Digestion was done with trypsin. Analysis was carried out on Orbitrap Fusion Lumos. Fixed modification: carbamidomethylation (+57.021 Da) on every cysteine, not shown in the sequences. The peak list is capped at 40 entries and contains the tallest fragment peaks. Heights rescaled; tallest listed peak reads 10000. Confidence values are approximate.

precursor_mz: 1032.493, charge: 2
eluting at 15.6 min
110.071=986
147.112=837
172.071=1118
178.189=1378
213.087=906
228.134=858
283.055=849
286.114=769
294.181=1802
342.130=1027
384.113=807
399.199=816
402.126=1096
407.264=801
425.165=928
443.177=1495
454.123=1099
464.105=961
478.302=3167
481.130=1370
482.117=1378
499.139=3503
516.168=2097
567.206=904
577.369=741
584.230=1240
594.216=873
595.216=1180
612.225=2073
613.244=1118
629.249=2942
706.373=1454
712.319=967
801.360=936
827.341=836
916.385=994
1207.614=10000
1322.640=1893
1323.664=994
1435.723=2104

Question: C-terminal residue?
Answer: The residue is lysine (K).

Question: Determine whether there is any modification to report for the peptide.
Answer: No, none.

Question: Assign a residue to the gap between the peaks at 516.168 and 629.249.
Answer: That is a gap of 113.081, so it matches leucine or isoleucine (L/I) (residue mass 113.084).

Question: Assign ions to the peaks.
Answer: 147.112 = y1 | 172.071 = internal NG | 213.087 = internal DP | 228.134 = internal NI | 286.114 = internal NGN | 294.181 = y2 | 342.130 = internal PDE | 384.113 = b4-H2O | 399.199 = internal NGNI | 402.126 = b4 | 407.264 = y3 | 443.177 = internal PDET | 478.302 = y4 | 499.139 = b5-NH3 | 516.168 = b5 | 577.369 = y5 | 612.225 = b6-NH3 | 629.249 = b6 | 1207.614 = y11 | 1322.640 = y12 | 1435.723 = y13

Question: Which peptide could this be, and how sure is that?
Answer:
  DDNGNILDPDETSTVALFK [99%]

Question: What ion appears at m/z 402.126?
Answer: Peak m/z 402.126 -> b4: the first 4 residues (DDNG), charge 1+.